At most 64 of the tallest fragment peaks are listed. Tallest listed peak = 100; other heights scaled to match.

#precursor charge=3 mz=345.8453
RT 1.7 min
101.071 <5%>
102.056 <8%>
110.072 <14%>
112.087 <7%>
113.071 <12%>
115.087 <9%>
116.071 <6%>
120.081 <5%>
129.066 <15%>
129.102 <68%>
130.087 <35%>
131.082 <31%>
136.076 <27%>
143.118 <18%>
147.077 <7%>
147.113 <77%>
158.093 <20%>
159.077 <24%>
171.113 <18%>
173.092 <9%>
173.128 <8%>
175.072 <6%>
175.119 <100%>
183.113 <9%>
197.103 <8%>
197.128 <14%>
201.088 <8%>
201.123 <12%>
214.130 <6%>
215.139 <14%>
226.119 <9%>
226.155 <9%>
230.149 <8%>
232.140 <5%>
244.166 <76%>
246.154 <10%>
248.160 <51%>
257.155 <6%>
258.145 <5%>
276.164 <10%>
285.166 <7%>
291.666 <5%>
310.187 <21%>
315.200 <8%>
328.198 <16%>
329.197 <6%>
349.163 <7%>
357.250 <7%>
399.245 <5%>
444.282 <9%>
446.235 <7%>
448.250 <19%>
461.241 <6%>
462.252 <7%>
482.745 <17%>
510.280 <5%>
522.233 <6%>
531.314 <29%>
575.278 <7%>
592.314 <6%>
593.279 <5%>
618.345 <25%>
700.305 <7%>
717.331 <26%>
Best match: AGRPQYDTK, probability 99%
Precursor error: -0.4 ppm; Intensity explained: 32%; Bond coverage: 6 of 8; Protein: U5 small nuclear ribonucleoprotein 200 kDa helicase (SNRNP200, O75643); Residues: 856-864; Protein's organism: Homo sapiens; Neutral mass: 1034.514 Da
Peak assignments: 147.113 is y1, 248.160 is y2, 482.745 is y8++, 129.066 is b2, 285.166 is b3, 510.280 is b5, 129.102 is y1-H2O, 130.087 is y1-NH3, 230.149 is y2-H2O, 116.071 is y2-NH3++, 173.092 is y3-H2O++, 101.071 is a2, 112.087 is immonium R-NH3, 136.076 is immonium Y

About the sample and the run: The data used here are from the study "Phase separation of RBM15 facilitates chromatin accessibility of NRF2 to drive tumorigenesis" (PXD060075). Taxon: Homo sapiens. Sample conditions: extract: immunoprecipitate, in-gel digest. Proteolytic enzyme: trypsin. Note that the data were acquired on Q Exactive with HCD fragmentation.